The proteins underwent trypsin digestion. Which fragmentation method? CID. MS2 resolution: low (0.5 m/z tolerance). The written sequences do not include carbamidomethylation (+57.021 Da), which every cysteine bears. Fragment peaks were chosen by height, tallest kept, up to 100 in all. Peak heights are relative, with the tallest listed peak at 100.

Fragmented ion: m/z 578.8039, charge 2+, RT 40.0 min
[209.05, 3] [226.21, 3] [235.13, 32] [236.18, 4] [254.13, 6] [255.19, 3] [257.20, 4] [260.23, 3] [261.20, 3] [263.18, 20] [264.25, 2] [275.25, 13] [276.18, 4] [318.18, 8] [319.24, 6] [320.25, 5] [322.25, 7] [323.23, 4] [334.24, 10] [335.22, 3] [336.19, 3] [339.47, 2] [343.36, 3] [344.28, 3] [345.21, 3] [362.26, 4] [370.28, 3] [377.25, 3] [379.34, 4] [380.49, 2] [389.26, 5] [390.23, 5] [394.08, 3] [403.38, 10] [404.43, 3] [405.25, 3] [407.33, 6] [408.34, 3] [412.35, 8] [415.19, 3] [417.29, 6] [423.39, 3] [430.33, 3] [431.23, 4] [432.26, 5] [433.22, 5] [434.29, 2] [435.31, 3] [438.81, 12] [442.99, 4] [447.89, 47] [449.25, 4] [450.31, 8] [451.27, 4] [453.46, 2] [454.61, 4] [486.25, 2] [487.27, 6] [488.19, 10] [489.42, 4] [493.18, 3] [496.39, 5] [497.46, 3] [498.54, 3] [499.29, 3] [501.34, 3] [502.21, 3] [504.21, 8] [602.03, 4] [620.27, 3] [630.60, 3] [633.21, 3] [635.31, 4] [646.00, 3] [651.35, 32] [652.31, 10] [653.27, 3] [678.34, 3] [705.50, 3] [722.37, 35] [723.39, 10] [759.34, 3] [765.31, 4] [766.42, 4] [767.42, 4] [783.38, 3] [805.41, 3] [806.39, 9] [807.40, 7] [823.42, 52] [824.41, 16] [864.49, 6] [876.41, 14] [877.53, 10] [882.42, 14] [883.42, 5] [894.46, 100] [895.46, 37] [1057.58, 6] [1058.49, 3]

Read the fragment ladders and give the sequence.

In neutral form, the 2+ precursor at m/z 578.8039 has a mass of 1155.593 Da.

From a start of water plus a proton (19.018), the y ions read from the C-terminal end:
y2 275.25: +256.23 = perhaps K/Q + K/Q
y3 390.23: +114.98 = D
y4 504.21: +113.98 = N
y5 651.35: +147.14 = F
y6 722.37: +71.02 = A
y7 823.42: +101.05 = T
y8 894.46: +71.04 = A
y9 1057.58: +163.12 = Y
Gap from the last y ion to MH+: 99.02 = V

b series from the N-terminal end, starting value H+ (1.007):
b2 263.18: +262.17 = a mass that would fit D + F, or D + M(+15.99), or M + M, or V + Y
b3 334.24: +71.06 = A
b4 435.31: +101.07 = T
b(n) 882.42: +447.11 = a gap of unknown composition
Last b -> MH+ - H2O (whole peptide): 256.17 = perhaps K/Q + K/Q

Reading, N- to C-terminus: VYATAFND(256.23 Da) (unresolved stretches are given as masses).

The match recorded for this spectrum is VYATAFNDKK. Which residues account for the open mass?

Gap 256.23 -> KK (256.190)
The whole peptide comes to 1155.592 Da, against 1155.593 measured.

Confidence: 99%
Assigned peaks:
* 275.25 = y2
* 390.23 = y3
* 504.21 = y4
* 651.35 = y5
* 722.37 = y6
* 823.42 = y7
* 894.46 = y8
* 447.89 = y8(2+)
* 1057.58 = y9
* 263.18 = b2
* 334.24 = b3
* 435.31 = b4
* 882.42 = b8
* 257.20 = y2-H2O
* 486.25 = y4-H2O
* 487.27 = y4-NH3
* 805.41 = y7-H2O
* 806.39 = y7-NH3
* 403.38 = y7-H2O(2+)
* 876.41 = y8-H2O
* 438.81 = y8-H2O(2+)
* 417.29 = b4-H2O
* 488.19 = b5-H2O
* 635.31 = b6-H2O
* 864.49 = b8-H2O
* 235.13 = a2
* 407.33 = a4
* 652.31 = y5+i
* 723.39 = y6+i
* 824.41 = y7+i
* 877.53 = y8-H2O+i
* 883.42 = b8+i
* 895.46 = y8+i
* 1058.49 = y9+i